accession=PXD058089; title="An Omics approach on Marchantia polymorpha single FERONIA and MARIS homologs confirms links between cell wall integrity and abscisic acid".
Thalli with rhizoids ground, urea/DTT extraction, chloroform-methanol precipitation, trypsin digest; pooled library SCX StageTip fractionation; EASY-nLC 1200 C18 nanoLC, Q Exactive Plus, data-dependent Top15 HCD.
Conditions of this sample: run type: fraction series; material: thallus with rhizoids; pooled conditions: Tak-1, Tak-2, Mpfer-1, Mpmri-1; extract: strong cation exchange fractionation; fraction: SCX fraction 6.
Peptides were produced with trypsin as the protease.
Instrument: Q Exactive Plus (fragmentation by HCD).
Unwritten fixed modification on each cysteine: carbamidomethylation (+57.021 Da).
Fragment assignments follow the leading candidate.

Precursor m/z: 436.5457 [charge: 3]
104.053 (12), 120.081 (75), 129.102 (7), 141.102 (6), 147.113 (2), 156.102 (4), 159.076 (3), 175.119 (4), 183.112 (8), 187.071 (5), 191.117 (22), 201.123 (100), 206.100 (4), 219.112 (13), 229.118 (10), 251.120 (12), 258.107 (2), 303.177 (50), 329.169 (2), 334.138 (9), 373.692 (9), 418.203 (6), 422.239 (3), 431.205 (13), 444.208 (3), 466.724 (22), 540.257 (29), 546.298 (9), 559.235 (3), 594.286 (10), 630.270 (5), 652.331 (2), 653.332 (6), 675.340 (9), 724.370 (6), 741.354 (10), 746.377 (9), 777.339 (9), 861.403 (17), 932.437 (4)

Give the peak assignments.
175.119 = y1 +R, 303.177 = y2 +Q, 418.203 = y3 +D, 546.298 = y4 +K, 675.340 = y5 +E, 746.377 = y6 +A, 373.692 = y6^2, 861.403 = y7 +D, 431.205 = y7^2, 932.437 = y8 +A, 466.724 = y8^2, 540.257 = y9^2 +F, 229.118 = b2 +DL, 329.169 = y5-H2O^2, 201.123 = a2, 159.076 = int AD-CO, 187.071 = int AD, 191.117 = int FA-CO, 219.112 = int FA, 258.107 = int ADA, 334.138 = int FAD, 444.208 = int DAEK, 120.081 = Imm-F

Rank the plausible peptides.
1. DLFADAEKDQR, probability 0.99